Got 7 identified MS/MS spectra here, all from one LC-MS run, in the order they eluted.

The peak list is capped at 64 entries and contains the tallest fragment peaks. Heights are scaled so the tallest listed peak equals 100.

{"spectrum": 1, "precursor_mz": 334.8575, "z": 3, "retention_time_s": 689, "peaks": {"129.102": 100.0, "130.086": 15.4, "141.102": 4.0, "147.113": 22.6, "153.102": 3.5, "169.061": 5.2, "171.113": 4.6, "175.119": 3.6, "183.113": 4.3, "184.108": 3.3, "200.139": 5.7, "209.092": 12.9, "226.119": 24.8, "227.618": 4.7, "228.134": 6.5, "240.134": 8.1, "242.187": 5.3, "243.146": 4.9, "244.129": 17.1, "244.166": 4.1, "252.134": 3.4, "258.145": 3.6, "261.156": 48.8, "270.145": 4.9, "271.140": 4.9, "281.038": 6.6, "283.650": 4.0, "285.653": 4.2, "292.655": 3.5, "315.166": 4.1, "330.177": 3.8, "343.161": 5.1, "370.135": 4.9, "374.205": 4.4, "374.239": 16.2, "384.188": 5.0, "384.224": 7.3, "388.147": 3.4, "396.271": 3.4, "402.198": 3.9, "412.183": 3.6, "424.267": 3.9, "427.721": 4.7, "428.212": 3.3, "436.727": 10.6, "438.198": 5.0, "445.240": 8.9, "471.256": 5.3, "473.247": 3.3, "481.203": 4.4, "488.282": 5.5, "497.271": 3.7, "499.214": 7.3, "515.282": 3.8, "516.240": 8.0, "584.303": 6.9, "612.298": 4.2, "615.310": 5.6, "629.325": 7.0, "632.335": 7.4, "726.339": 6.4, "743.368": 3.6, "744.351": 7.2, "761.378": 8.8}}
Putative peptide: LKEGSNINK (confidence 99%)
Elemental formula: C42H75N13O15; Theoretical neutral mass: 1001.5506 Da; Error: +0.1 ppm
Fragment annotation: y1 = 147.113, y2 = 261.156, y3 = 374.239, y4 = 488.282, y6 = 632.335, y7 = 761.378, y8²⁺ = 445.240, b2 = 242.187, b5 = 515.282, b5²⁺ = 258.145, b6 = 629.325, b6²⁺ = 315.166, y1-H2O = 129.102, y1-NH3 = 130.086, y2-H2O = 243.146, y2-NH3 = 244.129, y4-NH3 = 471.256, y6-NH3 = 615.310, y7-H2O = 743.368, y7-NH3 = 744.351, y8-NH3²⁺ = 436.727, b5-H2O = 497.271, b6-NH3 = 612.298, int. EGSN = 388.147, int. KEGS = 402.198

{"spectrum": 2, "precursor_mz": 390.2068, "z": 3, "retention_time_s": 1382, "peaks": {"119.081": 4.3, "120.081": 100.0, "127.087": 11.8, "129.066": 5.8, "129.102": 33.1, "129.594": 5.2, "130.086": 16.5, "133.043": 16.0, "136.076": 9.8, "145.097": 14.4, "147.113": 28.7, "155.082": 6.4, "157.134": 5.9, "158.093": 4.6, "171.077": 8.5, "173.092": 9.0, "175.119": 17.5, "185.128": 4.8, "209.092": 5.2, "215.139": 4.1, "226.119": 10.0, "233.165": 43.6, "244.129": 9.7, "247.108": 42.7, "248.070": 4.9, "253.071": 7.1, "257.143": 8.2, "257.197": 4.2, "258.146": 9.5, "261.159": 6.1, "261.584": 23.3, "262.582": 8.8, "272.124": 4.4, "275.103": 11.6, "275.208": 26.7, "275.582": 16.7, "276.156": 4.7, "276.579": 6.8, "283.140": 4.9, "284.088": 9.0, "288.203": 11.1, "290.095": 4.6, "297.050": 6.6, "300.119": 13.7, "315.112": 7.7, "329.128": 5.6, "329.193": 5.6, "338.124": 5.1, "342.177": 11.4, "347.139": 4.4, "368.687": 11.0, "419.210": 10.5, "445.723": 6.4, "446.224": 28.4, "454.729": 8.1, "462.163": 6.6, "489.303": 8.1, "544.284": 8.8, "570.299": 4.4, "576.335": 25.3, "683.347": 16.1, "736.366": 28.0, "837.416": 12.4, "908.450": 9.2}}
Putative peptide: FIATC[+57.0215]SVDKK (confidence 99%)
Elemental formula: C51H85N13O16S; Theoretical neutral mass: 1167.5958 Da; Error: +2.4 ppm
Fragment annotation: y1 = 147.113, y2 = 275.208, y4 = 489.303, y5 = 576.335, y6 = 736.366, y6²⁺ = 368.687, y7 = 837.416, y7²⁺ = 419.210, y8 = 908.450, y8²⁺ = 454.729, b2 = 261.159, y1-H2O = 129.102, y1-NH3 = 130.086, y2-H2O = 257.197, y2-NH3²⁺ = 129.594, y8-H2O²⁺ = 445.723, a2 = 233.165, int. AT-CO = 145.097, int. AT-H2O = 155.082, int. IA-CO = 157.134, int. AT = 173.092, int. IA = 185.128, int. DK = 244.129, int. C[+57.0215]S = 248.070, int. C[+57.0215]SV-H2O = 329.128, int. C[+57.0215]SV = 347.139, int. C[+57.0215]SVD = 462.163, imm. F = 120.081, imm. C(cam) = 133.043

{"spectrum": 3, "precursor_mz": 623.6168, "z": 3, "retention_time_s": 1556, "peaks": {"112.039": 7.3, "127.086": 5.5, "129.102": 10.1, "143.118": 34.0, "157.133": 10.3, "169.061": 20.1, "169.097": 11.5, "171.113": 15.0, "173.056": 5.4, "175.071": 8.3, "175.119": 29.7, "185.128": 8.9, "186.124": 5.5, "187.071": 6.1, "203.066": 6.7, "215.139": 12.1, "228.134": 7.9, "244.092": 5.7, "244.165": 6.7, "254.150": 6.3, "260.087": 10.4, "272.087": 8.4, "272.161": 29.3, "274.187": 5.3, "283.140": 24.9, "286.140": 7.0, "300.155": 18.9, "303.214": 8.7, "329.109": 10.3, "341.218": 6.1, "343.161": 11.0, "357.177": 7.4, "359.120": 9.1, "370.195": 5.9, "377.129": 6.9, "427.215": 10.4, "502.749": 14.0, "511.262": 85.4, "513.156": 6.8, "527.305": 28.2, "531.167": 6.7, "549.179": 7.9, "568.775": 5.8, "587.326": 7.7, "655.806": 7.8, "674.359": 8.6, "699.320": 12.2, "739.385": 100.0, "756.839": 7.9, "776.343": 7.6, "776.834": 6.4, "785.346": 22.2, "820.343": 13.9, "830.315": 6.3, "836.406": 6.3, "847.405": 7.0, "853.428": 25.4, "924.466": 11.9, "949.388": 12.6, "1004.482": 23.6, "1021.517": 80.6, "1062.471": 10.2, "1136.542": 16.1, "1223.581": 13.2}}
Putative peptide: [+42.0106]-SGLGDSSSDPANPDSHKR (confidence 99%)
Elemental formula: C74H117N25O32; Theoretical neutral mass: 1867.8296 Da; Error: -0.6 ppm
Fragment annotation: y1 = 175.119, y2 = 303.214, y4 = 527.305, y6 = 739.385, y6²⁺ = 370.195, y7 = 853.428, y7²⁺ = 427.215, y8 = 924.466, y9 = 1021.517, y9²⁺ = 511.262, y10 = 1136.542, y10²⁺ = 568.775, y11 = 1223.581, y12²⁺ = 655.806, y13²⁺ = 699.320, y14²⁺ = 756.839, y15²⁺ = 785.346, b2 = 187.071, b3 = 300.155, b4 = 357.177, y7-NH3 = 836.406, y9-NH3 = 1004.482, y9-NH3²⁺ = 502.749, y15-H2O²⁺ = 776.343, y15-NH3²⁺ = 776.834, b2-H2O = 169.061, b9-H2O = 830.315, a3 = 272.161, int. GL-CO = 143.118, int. PA = 169.097, int. GL = 171.113, int. GD = 173.056, int. SS = 175.071, int. DS = 203.066, int. GLG = 228.134, int. GDS = 260.087, int. PAN = 283.140, int. LGD = 286.140, int. GLGD = 343.161, int. DSSS = 377.129

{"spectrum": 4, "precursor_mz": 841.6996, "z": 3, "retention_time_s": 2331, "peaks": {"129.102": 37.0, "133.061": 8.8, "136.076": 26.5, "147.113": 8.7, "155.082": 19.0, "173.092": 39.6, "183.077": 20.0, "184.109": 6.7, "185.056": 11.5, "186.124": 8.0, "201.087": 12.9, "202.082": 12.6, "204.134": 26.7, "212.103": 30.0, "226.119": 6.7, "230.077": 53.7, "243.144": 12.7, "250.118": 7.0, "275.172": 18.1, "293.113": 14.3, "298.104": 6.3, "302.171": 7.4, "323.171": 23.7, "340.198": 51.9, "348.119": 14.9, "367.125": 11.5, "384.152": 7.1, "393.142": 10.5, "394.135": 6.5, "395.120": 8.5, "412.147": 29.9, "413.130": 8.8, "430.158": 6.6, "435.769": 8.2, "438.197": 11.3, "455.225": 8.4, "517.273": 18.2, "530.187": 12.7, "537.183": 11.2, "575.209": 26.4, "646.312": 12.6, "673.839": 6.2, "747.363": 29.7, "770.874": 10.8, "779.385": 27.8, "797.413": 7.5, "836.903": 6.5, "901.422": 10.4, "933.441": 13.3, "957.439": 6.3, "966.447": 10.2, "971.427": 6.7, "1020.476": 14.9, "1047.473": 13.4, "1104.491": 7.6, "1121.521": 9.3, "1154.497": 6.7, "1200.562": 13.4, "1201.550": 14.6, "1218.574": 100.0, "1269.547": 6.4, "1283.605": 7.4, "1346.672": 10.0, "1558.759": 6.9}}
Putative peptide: EAN[+0.9840]NYEEDPNKPTSWTENQAGK (confidence 90%); or EANN[+0.9840]YEEDPNKPTSWTENQAGK (confidence 10%)
These differ only in where the modification sits.
Elemental formula: C106H155N29O43; Theoretical neutral mass: 2522.0834 Da; Error: -2.5 ppm
Fragment annotation (best match): y1 = 147.113, y2 = 204.134, y3 = 275.172, y5 = 517.273, y6 = 646.312, y7 = 747.363, y8 = 933.441, y9 = 1020.476, y10 = 1121.521, y11 = 1218.574, y12 = 1346.672, y12²⁺ = 673.839, y14²⁺ = 779.385, y15²⁺ = 836.903, y16²⁺ = 901.422, y18²⁺ = 1047.473, y19²⁺ = 1104.491, b2 = 201.087, b4 = 430.158, y1-H2O = 129.102, y2-H2O = 186.124, y11-H2O = 1200.562, y11-NH3 = 1201.550, y14-NH3²⁺ = 770.874, b2-H2O = 183.077, b3-H2O = 298.104, b4-H2O = 412.147, b4-NH3 = 413.130, b5-H2O = 575.209, a2 = 173.092, int. PN-CO = 184.109, int. N[+0.9840]N-CO = 202.082, int. PN = 212.103, int. N[+0.9840]N = 230.077, int. NK = 243.144, int. YE = 293.113, int. PNK = 340.198, int. N[+0.9840]NY = 393.142, int. DPNK = 455.225, int. YEED = 537.183, imm. Y = 136.076

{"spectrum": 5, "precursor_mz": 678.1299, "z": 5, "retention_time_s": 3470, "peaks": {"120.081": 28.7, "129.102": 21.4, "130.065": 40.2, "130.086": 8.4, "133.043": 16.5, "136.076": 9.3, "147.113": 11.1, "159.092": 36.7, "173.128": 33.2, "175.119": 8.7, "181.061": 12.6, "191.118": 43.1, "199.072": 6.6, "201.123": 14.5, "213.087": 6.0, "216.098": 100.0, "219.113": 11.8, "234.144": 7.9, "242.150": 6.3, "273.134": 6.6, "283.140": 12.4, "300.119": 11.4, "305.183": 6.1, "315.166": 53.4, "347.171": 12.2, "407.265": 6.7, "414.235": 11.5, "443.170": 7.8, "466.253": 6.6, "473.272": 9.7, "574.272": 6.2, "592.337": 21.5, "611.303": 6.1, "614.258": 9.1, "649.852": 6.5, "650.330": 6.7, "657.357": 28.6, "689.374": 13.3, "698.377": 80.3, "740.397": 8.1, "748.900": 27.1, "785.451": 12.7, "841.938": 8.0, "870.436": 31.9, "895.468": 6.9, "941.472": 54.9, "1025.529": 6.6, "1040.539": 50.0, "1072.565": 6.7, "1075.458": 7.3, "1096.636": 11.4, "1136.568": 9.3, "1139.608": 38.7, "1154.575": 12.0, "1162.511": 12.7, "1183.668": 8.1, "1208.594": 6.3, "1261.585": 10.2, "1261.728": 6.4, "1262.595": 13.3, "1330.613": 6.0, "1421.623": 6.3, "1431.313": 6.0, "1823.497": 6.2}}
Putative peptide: AFQYVETHGEVC[+57.0215]PANWTPDSPTIKPSPAASK picked at isotope +1 (confidence 90%)
Elemental formula: C151H225N39O48S; Theoretical neutral mass: 3384.6085 Da
Fragment annotation: y1 = 147.113, y2 = 234.144, y3 = 305.183, y5 = 473.272, y7 = 657.357, y8 = 785.451, y11 = 1096.636, y12 = 1183.668, y12²⁺ = 592.337, y13²⁺ = 649.852, y14²⁺ = 698.377, y15²⁺ = 748.900, y16²⁺ = 841.938, b2 = 219.113, b3 = 347.171, b10 = 1162.511, b11 = 1261.585, b12 = 1421.623, y1-H2O = 129.102, y1-NH3 = 130.086, y14-H2O²⁺ = 689.374, a2 = 191.118, int. PAN = 283.140, int. PDS = 300.119, int. C[+57.0215]PAN = 443.170, int. PDSPTI = 611.303, imm. F = 120.081, imm. C(cam) = 133.043, imm. Y = 136.076, imm. W = 159.092, b11+i = 1262.595

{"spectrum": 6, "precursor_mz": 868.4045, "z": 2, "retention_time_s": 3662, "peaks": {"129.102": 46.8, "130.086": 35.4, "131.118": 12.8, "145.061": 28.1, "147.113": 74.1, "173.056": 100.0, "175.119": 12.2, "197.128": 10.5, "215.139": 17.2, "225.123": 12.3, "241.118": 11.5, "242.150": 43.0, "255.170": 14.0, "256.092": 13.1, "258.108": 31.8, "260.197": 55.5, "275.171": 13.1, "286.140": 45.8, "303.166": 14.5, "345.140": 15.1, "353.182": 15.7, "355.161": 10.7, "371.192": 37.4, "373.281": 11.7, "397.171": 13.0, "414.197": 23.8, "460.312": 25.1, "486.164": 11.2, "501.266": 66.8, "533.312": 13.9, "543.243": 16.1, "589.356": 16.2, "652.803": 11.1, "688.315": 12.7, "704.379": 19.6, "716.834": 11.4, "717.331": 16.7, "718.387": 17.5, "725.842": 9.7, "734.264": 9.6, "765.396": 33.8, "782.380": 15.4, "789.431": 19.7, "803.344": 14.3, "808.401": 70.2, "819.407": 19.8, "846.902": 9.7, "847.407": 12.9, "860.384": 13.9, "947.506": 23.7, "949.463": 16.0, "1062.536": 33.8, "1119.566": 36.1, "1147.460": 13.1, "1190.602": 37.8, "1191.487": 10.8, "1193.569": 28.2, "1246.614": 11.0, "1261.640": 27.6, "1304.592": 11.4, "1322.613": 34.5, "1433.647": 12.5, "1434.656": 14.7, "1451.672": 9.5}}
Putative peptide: [+43.0058]-ELQEMDKDDESLIK (confidence 99%)
Elemental formula: C71H118N18O30S; Theoretical neutral mass: 1734.7982 Da; Error: -2.2 ppm
Fragment annotation: y1 = 147.113, y2 = 260.197, y3 = 373.281, y4 = 460.312, y5 = 589.356, y6 = 704.379, y7 = 819.407, y8 = 947.506, y9 = 1062.536, y10 = 1193.569, y11 = 1322.613, y12²⁺ = 725.842, y13²⁺ = 782.380, b1 = 173.056, b2 = 286.140, b3 = 414.197, b4 = 543.243, b9 = 1147.460, y1-H2O = 129.102, y1-NH3 = 130.086, y11-H2O = 1304.592, y11-H2O²⁺ = 652.803, y12-NH3 = 1433.647, y12-H2O²⁺ = 716.834, y12-NH3²⁺ = 717.331, b3-NH3 = 397.171, a1 = 145.061, int. LQ = 242.150, int. QE = 258.108, int. LQE-H2O = 353.182, int. LQE = 371.192, y12-NH3+i = 1434.656

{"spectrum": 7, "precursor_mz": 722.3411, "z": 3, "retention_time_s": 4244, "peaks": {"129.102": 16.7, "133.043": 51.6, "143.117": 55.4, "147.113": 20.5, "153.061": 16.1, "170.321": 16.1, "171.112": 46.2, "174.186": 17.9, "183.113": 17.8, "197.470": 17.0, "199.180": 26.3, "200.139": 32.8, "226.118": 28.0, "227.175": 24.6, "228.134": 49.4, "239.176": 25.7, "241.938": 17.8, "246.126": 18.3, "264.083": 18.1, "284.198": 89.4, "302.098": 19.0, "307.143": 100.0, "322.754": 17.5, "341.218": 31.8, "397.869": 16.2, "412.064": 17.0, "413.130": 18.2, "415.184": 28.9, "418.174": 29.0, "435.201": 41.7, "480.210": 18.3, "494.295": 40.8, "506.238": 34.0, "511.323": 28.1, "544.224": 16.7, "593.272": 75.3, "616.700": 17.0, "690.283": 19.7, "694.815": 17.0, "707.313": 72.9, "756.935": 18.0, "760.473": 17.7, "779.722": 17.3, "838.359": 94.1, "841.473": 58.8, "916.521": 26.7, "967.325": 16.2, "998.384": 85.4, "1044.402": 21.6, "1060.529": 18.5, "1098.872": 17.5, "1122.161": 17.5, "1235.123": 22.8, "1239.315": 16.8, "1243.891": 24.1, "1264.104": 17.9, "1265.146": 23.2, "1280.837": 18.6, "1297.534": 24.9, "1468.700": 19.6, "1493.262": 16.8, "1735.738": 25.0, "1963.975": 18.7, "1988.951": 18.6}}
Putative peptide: GIIINLEN[+0.9840]GELC[+57.0215]MNSAQC[+57.0215]K (confidence 98%)
Elemental formula: C88H149N25O32S3; Theoretical neutral mass: 2163.9963 Da; Error: +2.4 ppm
Fragment annotation: y1 = 147.113, y2 = 307.143, y3 = 435.201, y4 = 506.238, y5 = 593.272, y6 = 707.313, y7 = 838.359, y8 = 998.384, y11 = 1297.534, b2 = 171.112, b3 = 284.198, b5 = 511.323, y1-H2O = 129.102, y3-NH3 = 418.174, y6-NH3 = 690.283, b5-NH3 = 494.295, a2 = 143.117, int. II-CO = 199.180, int. IN-CO = 200.139, int. II = 227.175, int. IN = 228.134, int. EN[+0.9840]G = 302.098, int. IIN = 341.218, int. LEN[+0.9840]G = 415.184, imm. C(cam) = 133.043

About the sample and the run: Sample: Homo sapiens. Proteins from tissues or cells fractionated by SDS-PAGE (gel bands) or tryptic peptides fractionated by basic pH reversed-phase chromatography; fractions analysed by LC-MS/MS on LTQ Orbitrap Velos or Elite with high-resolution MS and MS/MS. Recorded for this sample: clinical group: histologically normal; time: adult; material: pancreas; extract: basic reversed-phase peptide fractionation; method: basic reversed-phase fractionation, LTQ Orbitrap Elite; fraction: 14. Cleaved with trypsin. The spectra were recorded with HCD fragmentation.